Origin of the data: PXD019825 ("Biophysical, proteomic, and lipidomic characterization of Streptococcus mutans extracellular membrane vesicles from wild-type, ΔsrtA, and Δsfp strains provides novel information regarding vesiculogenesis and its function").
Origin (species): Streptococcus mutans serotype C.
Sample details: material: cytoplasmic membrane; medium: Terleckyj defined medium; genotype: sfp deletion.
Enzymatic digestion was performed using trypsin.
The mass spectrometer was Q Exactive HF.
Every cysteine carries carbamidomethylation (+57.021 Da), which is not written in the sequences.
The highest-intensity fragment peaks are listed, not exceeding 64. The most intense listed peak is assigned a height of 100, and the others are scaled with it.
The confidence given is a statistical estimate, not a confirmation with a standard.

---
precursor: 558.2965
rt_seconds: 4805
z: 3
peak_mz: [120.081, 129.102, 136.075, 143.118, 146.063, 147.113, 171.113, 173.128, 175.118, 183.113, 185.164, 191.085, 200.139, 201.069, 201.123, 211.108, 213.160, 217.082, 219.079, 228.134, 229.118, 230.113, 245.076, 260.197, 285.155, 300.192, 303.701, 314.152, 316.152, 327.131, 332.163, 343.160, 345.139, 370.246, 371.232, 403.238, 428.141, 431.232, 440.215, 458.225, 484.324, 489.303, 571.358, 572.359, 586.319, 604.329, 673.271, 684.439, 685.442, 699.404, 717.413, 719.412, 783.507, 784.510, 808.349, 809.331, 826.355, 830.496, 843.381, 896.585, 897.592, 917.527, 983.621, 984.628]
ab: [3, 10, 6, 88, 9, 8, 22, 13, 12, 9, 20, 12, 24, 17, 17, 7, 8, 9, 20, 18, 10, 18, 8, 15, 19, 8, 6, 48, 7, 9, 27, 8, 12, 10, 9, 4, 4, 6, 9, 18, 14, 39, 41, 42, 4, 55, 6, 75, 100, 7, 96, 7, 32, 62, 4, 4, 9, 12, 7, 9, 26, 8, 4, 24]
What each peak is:
- 147.113: y1
- 260.197: y2
- 489.303: y4
- 604.329: y5
- 717.413: y6
- 830.496: y7
- 917.527: y8
- 171.113: b2
- 285.155: b3
- 843.381: b8
- 129.102: y1-H2O
- 370.246: y3-H2O
- 371.232: y3-NH3
- 586.319: y5-H2O
- 699.404: y6-H2O
- 826.355: b8-NH3
- 143.118: a2
- 327.131: internal-DTQ-H2O
- 343.160: internal-NLD
- 345.139: internal-DTQ
- 458.225: internal-IDTQ
Call: GINLDENSIIDTQIK [near certain]
Formula: C71H121N19O27 | Theoretical neutral mass: 1671.8679 Da | Mass error: -0.2 ppm | Explained intensity: 36% | Protein: Alpha-1,4 glucan phosphorylase (glgP, A0AAX1K2T9) | Residues: 483-497 | Neutral mass: 1671.868 Da | Residues the ladder does not order: G1-I2, L4-N7, T12-Q13
Apparently also in the isolation window: MSLVISPLVR (2+, m/z 557.84): y1 175.118, b2 219.079, b3 332.163, b4 431.232, y4 484.324, y5 571.358, y6 684.439, y7 783.507, y8 896.585, y9 983.621